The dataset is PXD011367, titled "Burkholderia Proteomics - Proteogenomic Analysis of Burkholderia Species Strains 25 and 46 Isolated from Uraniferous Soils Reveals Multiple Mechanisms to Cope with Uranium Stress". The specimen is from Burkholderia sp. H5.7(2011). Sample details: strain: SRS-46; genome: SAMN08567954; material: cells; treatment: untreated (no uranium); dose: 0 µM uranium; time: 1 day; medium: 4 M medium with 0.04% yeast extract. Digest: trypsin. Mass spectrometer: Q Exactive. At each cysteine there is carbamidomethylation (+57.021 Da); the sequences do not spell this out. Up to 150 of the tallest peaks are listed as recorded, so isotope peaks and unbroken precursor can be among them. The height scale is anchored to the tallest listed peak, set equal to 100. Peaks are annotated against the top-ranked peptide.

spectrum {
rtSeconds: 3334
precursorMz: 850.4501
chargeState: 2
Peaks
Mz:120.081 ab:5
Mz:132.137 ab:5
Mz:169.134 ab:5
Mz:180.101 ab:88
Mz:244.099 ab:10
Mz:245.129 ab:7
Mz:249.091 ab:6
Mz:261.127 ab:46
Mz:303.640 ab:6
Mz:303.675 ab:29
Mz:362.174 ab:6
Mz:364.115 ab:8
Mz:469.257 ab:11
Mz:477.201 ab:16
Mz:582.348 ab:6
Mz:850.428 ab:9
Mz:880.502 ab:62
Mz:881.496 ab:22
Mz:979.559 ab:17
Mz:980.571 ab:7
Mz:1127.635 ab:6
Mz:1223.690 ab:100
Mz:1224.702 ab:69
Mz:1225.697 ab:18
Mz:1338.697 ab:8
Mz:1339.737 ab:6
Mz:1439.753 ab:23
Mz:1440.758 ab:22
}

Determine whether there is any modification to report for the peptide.
Yes. Present: oxidation on M2.

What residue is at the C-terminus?
Arginine, written R.

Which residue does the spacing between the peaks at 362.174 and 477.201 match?
Taking the difference yields 115.027, in agreement with aspartate (D), residue mass 115.027.

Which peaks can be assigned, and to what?
* 469.26 = y3
* 880.50 = y7
* 979.56 = y8
* 1223.69 = y10
* 1439.75 = y12
* 261.13 = b2
* 362.17 = b3
* 477.20 = b4
* 245.13 = PF internal
* 249.09 = M(ox)T internal
* 364.12 = M(ox)TD internal
* 120.08 = imm. F
* 1224.70 = y10 isotope
* 1225.70 = y10 2nd isotope
* 1440.76 = y12 isotope

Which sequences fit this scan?
1) IM(ox)TDPFVGQLIFFR (0.99)